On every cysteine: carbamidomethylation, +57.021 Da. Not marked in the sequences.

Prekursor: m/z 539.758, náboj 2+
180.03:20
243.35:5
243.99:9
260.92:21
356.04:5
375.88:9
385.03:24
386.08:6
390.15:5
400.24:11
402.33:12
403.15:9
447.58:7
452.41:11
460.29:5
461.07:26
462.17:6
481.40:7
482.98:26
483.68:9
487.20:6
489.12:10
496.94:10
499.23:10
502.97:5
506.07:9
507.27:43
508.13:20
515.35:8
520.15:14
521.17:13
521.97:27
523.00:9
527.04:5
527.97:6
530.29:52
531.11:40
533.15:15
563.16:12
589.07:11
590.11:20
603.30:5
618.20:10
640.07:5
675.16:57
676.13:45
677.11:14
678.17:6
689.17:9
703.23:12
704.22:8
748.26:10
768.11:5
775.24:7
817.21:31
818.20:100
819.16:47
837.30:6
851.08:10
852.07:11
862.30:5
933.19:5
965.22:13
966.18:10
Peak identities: 818.20 is y7 | 530.29 is precursor-18^2 | 819.16 is y7 M+1 | 482.98 is y8^2 | 461.07 is y4 | 260.92 is b2 or y2 | 590.11 is y5 | 965.22 is y8 | 703.23 is y6 | 618.20 is b5 | 489.12 is b4 | 966.18 is y8 M+1 | 243.99 is y2-17 | 375.88 is b3 | 689.17 is b6 | 462.17 is y4 M+1 | 390.15 is y3
Call: IM(+15.99)DLEAENK
P(correct): 99%
Elemental formula: C44H75N11O18S; Intensity explained: 38%; Backbone bonds with an ion: 6 of 8; Source protein: GDSL esterase/lipase (KP509_31G059800, A0A8T2QZ78); Position in protein: 167-175; Observed mass: 1077.501 Da; Order not fixed by the main ion series: E7-K9

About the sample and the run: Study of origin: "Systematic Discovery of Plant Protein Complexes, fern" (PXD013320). organism=Ceratopteris richardii. Sample details: run type: fraction series; material: frond extract; extract: native extract, size exclusion chromatography. Protein digestion was performed with trypsin. Note that the instrument was Orbitrap Fusion. Fragment masses are of low resolution, good to about 0.5 m/z.